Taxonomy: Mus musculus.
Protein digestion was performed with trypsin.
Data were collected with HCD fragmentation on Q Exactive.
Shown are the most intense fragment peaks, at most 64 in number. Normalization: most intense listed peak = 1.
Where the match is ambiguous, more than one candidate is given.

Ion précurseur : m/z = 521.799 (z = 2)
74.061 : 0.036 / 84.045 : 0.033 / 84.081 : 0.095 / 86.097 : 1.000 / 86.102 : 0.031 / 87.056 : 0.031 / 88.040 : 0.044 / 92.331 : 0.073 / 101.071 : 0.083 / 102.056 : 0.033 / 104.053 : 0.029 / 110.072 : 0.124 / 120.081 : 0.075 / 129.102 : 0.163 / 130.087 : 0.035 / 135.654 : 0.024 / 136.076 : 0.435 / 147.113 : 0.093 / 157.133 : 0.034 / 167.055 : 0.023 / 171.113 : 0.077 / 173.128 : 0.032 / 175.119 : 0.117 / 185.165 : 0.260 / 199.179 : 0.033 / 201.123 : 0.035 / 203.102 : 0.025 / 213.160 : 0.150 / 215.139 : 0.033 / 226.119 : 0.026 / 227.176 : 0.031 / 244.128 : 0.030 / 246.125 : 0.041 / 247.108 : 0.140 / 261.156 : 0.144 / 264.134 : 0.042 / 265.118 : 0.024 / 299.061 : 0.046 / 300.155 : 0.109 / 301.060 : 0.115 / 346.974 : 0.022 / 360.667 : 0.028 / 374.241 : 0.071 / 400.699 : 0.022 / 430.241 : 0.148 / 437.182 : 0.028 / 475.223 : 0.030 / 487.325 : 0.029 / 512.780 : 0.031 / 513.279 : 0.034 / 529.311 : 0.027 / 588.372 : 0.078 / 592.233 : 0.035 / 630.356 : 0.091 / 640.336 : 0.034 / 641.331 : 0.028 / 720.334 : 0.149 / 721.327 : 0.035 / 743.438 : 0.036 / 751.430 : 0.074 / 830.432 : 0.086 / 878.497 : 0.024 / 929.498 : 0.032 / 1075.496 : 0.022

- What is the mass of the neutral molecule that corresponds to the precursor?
  (m/z − 1.00728) × 2 = 1041.583 Da.

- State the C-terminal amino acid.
  That is arginine (R).

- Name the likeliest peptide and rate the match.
  IGELTVPGTR
Probability: 0.99

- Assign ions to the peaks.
  imm(T) = 74.061, imm(E-H2O) = 84.045, imm(L/I) = 86.097, imm(E) = 102.056, b2 = 171.113, y1 = 175.119, b3 = 300.155, y4 = 430.241, prec-NH3++ = 513.279, y5 = 529.311, y6 = 630.356, y7 = 743.438, y9 = 929.498